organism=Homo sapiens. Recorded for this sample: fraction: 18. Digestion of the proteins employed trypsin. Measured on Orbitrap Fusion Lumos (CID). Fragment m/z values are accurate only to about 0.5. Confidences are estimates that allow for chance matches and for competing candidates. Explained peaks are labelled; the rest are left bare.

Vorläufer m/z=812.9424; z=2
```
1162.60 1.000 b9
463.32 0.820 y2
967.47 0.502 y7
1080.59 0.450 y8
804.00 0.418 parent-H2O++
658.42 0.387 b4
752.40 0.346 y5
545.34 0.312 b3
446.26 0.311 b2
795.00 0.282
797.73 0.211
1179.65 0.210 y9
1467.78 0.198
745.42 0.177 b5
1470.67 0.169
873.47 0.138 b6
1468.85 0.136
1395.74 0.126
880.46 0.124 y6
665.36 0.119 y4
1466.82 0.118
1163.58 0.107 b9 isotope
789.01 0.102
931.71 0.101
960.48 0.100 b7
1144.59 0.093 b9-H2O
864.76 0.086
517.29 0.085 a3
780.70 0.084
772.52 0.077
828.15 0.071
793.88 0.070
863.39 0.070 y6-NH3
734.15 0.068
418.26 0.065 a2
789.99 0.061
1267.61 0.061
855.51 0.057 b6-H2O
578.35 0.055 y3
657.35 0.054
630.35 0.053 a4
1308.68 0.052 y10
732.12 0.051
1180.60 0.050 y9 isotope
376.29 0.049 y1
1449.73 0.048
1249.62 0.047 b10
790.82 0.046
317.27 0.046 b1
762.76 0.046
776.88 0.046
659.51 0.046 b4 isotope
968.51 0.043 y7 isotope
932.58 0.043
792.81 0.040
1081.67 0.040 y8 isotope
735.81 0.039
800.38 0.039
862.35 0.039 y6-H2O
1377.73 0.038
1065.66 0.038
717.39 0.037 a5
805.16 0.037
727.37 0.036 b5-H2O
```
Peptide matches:
  [TMT6plex]-SEVLSQSSDSK[TMT6plex], probability 0.99
Molecular formula: C62[13C]8H119N15[15N]2O26
Calculated mass: 1623.8721 Da
Precursor mass error: -1.2 ppm
Share of listed intensity explained: 71%
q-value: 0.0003
Neutral mass: 1623.870 Da
Order not shown by the fragments: none